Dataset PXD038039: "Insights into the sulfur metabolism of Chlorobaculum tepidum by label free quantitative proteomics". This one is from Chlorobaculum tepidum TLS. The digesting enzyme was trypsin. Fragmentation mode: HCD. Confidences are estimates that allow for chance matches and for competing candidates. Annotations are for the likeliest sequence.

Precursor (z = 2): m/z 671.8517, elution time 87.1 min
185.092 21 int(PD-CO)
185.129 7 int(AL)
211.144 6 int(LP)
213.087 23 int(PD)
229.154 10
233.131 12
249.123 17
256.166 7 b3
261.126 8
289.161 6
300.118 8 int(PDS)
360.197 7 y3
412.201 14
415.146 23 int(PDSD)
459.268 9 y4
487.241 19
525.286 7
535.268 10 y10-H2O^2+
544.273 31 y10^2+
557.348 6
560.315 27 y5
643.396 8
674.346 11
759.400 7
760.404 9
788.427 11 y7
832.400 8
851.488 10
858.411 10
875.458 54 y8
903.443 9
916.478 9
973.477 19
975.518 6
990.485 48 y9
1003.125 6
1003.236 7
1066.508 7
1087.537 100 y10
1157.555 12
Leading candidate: AALPDSDITVNAR (confidence 0.99)
Monoisotopic mass: 1341.6888 Da
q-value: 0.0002
Organism: Chlorobaculum tepidum
Neutral mass: 1341.689 Da